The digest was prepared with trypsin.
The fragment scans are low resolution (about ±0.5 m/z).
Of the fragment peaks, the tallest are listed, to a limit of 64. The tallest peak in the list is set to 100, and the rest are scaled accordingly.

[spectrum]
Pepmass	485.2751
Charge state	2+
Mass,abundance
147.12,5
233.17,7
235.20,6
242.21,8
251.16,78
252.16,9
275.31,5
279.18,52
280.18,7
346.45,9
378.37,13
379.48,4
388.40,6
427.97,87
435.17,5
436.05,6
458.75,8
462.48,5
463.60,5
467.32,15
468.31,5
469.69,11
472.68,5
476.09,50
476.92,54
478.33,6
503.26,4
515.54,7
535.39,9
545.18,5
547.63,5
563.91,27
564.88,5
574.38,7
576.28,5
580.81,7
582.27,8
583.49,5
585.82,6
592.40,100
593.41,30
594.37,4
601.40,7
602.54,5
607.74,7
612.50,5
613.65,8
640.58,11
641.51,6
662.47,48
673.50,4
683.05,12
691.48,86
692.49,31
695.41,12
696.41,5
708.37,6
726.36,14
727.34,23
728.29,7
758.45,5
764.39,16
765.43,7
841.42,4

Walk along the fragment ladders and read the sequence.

For precursor m/z 485.2751 and charge 2+: neutral mass 968.536 Da.

y series (read from the C-terminus; start 19.018, water plus a proton):
y1 147.12: +128.10 = K/Q
y2 275.31: +128.19 = K/Q
y3 388.40: +113.09 = L/I
y4 535.39: +146.99 = F
y5 592.40: +57.01 = G
y6 691.48: +99.08 = V
From the last y ion to the intact peptide (MH+): 278.06 = possibly D + Y, or F + M, or M + M(+15.99) (order not shown)

Reading from the N-terminal end, the b series starts at a proton (1.007):
b2 279.18: +278.17 = possibly D + Y, or F + M, or M + M(+15.99) (order not shown)
b3 378.37: +99.19 = V
b4 435.17: +56.80 = G
b5 582.27: +147.10 = F
b6 695.41: +113.14 = L/I
From the final b ion to the whole peptide (MH+ minus water): 256.12 = a gap consistent with K/Q + K/Q

These steps get as far as {278.17}VGFL(K/Q)(K/Q), leaving the gaps open. I and L are not distinguished.

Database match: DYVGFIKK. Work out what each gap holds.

- DY: calculated 278.090, observed 278.17
Total: 968.533 Da calculated, 968.536 Da from the precursor.

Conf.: very high, 99%
Ions assigned:
y5	592.40
y7++	427.97
y6	691.48
a2	251.16
b2	279.18
precursor-H2O++	476.09
y6 M+1	692.49
y5 M+1	593.41
b3	378.37
b6	695.41
y6++	346.45
y4	535.39
b5	582.27
y5-H2O	574.38
y3	388.40
b4	435.17
b6 M+1	696.41
y2	275.31
y1	147.12
b3 M+1	379.48
y6-H2O	673.50